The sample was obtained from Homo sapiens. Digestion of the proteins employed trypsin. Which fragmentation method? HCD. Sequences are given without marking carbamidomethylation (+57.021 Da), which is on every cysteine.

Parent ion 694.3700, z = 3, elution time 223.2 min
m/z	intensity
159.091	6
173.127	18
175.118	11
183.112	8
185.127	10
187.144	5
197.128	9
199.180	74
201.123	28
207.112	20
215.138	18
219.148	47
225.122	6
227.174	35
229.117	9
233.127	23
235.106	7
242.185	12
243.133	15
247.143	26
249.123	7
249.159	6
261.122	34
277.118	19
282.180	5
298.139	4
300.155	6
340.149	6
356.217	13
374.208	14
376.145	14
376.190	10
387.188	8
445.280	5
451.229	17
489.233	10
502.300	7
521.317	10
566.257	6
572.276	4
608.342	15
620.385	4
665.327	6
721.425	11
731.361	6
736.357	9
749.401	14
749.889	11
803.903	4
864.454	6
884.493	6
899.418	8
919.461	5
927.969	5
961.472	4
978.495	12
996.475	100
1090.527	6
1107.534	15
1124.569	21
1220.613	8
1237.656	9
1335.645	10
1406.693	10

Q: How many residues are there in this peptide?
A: A total of 17 residues.

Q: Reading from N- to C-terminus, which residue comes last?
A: The residue is arginine (R).

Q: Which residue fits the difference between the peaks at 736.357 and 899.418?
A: Between the peaks lies a gap of 163.061, matching tyrosine (Y), for which the residue mass is 163.063.

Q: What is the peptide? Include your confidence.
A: LLEIDPYLKPYAVDFQ(+0.98)R, 99%

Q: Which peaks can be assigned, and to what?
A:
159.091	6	n/a
173.127	18	n/a
175.118	11	y(1)
183.112	8	n/a
185.127	10	n/a
187.144	5	n/a
197.128	9	n/a
199.180	74	a(2)
201.123	28	n/a
207.112	20	n/a
215.138	18	n/a
219.148	47	n/a
225.122	6	n/a
227.174	35	b(2)
229.117	9	n/a
233.127	23	n/a
235.106	7	n/a
242.185	12	n/a
243.133	15	n/a
247.143	26	n/a
249.123	7	n/a
249.159	6	n/a
261.122	34	n/a
277.118	19	n/a
282.180	5	n/a
298.139	4	n/a
300.155	6	n/a
340.149	6	n/a
356.217	13	b(3)
374.208	14	int. PYL
376.145	14	n/a
376.190	10	n/a
387.188	8	n/a
445.280	5	n/a
451.229	17	y(3)
489.233	10	int. IDPY
502.300	7	int. PYLK
521.317	10	n/a
566.257	6	y(4)
572.276	4	n/a
608.342	15	n/a
620.385	4	n/a
665.327	6	y(5)
721.425	11	n/a
731.361	6	n/a
736.357	9	y(6)
749.401	14	n/a
749.889	11	n/a
803.903	4	n/a
864.454	6	n/a
884.493	6	n/a
899.418	8	y(7)
919.461	5	y(15)-NH3^2
927.969	5	y(15)^2
961.472	4	n/a
978.495	12	n/a
996.475	100	y(8)
1090.527	6	n/a
1107.534	15	y(9)-NH3
1124.569	21	y(9)
1220.613	8	y(10)-NH3
1237.656	9	y(10)
1335.645	10	n/a
1406.693	10	n/a